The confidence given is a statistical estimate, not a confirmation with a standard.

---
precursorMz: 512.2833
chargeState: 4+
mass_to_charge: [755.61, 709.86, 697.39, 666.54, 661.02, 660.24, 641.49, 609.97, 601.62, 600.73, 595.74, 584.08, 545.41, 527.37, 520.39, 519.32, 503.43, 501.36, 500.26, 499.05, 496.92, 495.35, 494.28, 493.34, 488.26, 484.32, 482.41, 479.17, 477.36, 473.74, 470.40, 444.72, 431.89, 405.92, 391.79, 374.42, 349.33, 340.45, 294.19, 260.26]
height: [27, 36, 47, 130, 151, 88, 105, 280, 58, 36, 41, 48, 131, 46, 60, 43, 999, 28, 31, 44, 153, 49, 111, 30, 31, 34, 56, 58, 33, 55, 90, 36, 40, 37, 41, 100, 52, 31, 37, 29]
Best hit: DKILGTSLENLDLDPFKK
Certainty: confident, 99%
Chemical formula: C92H152N22O30
Monoisotopic mass: 2045.1045 Da
Explained intensity: 28%
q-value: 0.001
Precursor neutral mass: 2045.104 Da
Stretches of unproven order: D1-L4, T6-S7, N10-D12, L13-D14, P15-K18
Peak labels:
374.42 → y6(2+)
470.40 → b4
519.32 → y4
527.37 → b5
545.41 → y9(2+)
609.97 → y10(2+)
641.49 → b12-H2O(2+)
666.54 → y11(2+)
697.39 → b7-H2O

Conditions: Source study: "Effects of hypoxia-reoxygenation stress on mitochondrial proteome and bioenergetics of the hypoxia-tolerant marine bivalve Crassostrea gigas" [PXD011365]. This one is from Magallana gigas. Sample details: material: gill mitochondria; extract: phosphoprotein-enriched mitochondrial proteins. For digestion, trypsin was used. Fragment masses are of low resolution, good to about 0.5 m/z.